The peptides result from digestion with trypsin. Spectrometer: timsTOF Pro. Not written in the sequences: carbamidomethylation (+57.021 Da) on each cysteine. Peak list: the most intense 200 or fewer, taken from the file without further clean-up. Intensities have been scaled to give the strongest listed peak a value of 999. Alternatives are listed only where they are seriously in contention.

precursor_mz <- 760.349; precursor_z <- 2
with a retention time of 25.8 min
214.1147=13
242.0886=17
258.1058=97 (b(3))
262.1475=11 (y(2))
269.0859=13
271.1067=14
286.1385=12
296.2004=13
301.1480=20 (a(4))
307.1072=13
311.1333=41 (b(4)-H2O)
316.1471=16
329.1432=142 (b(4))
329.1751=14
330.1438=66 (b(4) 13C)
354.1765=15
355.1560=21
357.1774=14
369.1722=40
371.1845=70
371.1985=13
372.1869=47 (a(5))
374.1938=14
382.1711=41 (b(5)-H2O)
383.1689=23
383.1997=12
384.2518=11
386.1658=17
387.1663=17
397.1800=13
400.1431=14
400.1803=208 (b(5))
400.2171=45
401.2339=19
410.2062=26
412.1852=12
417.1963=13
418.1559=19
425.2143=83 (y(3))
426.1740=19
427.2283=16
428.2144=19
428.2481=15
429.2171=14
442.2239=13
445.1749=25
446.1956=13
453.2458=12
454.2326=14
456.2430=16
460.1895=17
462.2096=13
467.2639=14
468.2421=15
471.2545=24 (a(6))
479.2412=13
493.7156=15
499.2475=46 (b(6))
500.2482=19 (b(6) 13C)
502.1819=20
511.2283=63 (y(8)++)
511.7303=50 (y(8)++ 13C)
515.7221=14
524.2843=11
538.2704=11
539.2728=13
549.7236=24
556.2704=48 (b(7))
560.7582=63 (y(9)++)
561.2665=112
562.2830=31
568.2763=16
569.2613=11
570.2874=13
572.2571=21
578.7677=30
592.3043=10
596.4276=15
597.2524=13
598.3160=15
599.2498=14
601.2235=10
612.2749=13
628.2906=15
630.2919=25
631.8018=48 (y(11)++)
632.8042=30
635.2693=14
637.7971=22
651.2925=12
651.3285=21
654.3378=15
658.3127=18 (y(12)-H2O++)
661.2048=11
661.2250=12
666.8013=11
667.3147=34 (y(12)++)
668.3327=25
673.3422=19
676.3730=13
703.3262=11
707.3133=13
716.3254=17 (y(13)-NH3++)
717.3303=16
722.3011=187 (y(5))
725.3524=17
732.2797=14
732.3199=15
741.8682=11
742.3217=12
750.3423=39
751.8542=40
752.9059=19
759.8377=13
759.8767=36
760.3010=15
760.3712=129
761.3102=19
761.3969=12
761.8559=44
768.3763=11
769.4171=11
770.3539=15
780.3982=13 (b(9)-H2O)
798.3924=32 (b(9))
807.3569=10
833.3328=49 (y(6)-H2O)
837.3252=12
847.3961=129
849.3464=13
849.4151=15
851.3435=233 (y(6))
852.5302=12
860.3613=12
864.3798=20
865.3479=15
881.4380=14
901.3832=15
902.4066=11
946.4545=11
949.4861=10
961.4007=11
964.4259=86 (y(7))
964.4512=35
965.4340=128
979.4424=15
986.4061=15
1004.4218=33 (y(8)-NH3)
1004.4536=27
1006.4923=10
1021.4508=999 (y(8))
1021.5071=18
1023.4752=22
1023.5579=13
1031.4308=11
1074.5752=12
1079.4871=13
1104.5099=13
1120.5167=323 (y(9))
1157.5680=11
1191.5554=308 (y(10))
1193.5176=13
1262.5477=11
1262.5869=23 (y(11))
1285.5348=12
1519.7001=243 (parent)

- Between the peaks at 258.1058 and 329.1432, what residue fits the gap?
  A gap of 71.0374 fits alanine (A), residue mass 71.0371.

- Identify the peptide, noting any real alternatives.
  ADAAAVGIECHYSR (almost certain, 99%)

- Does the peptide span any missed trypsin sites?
  No missed cleavages.

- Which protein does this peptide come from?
  Zona pellucida sperm-binding protein 3 (A0A8C1VYZ9, Cyprinus carpio), residues 208 to 221 (not unique: other genes encoding it, 2).